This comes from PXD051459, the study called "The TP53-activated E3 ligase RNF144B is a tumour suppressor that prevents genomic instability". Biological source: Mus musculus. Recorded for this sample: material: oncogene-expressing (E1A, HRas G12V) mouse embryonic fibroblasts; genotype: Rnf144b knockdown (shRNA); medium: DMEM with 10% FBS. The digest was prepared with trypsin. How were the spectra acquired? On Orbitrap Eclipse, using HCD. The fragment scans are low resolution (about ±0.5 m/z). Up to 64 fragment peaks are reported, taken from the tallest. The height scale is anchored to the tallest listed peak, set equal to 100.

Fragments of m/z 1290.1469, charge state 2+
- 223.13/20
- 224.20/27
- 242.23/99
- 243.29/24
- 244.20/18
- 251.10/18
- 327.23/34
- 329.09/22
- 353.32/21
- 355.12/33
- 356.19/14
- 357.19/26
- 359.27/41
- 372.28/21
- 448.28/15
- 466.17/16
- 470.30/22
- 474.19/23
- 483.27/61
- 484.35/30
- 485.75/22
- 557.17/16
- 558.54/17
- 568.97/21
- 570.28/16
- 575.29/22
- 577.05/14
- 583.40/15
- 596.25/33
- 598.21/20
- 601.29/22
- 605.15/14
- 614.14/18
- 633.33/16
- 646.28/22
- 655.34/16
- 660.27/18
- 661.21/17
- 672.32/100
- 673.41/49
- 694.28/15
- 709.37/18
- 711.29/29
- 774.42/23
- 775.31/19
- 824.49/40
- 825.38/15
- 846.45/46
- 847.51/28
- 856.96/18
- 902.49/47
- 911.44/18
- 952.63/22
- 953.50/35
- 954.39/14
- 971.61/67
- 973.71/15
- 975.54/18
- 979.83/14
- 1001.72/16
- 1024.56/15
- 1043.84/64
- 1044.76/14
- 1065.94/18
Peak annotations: 359.27: y3+ +LVK, 474.19: y4+ +D, 660.27: y6+ +GE, 846.45: y8+ +GE, 357.19: b3+ +RAE, 470.30: b4+ +I, 557.17: b5+ +S, 672.32: b6+ +N(deam), 971.61: b9+ +AID, 655.34: b6-NH3+, 953.50: b9-H2O+, 673.41: b6+ isotope, 847.51: y8+ isotope
Putative peptide: RAEISN(deam)AIDQYVTGTIGEGEDLVK [75%]